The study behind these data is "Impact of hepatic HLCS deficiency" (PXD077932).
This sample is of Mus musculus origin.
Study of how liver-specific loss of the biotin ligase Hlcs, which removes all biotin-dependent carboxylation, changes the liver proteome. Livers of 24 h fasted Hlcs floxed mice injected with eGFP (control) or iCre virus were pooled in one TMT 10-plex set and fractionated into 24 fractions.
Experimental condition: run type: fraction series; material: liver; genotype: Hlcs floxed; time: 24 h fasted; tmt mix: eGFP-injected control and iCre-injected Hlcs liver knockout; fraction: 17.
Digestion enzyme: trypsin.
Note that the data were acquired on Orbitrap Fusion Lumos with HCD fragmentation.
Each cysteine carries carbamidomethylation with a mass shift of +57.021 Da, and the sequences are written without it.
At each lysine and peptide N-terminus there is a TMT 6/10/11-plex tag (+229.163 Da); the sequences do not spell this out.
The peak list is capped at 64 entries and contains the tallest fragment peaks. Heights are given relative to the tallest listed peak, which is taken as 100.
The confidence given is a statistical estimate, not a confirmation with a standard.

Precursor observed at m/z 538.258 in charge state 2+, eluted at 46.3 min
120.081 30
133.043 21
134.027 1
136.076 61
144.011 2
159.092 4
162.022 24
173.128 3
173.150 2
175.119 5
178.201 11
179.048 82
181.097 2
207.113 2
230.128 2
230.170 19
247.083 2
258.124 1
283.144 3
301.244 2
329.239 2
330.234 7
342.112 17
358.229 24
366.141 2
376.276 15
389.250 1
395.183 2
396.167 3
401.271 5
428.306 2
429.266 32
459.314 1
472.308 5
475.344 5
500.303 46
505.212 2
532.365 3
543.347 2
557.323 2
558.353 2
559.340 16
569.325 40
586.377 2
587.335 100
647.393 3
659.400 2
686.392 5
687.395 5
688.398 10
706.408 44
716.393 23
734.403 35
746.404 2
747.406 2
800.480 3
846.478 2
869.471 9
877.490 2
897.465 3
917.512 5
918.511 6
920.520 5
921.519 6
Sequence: QAASFYC
Confidence: 98%
Runners-up: none
Elemental formula: C45[13C]4H71N10[15N]O14S
Matched intensity: 79%
Bond coverage: 6 of 6
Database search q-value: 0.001
Protein: 4-hydroxyphenylpyruvate dioxygenase (Hpd, P49429)
Measured neutral mass: 1074.501 Da
Peptide ends: one end was not made by the enzyme
Order not fixed by the main ion series: none
Explained peaks:
- 179.05: y1+
- 342.11: y2+
- 358.23: b1+
- 429.27: b2+
- 500.30: b3+
- 587.34: b4+
- 734.40: b5+
- 897.47: b6+
- 569.33: b4-H2O+
- 716.39: b5-H2O+
- 330.23: a1+
- 401.27: a2+
- 472.31: a3+
- 559.34: a4+
- 706.41: a5+
- 869.47: a6+
- 120.08: immonium F
- 133.04: immonium C(cam)
- 136.08: immonium Y
- 230.17: intact tag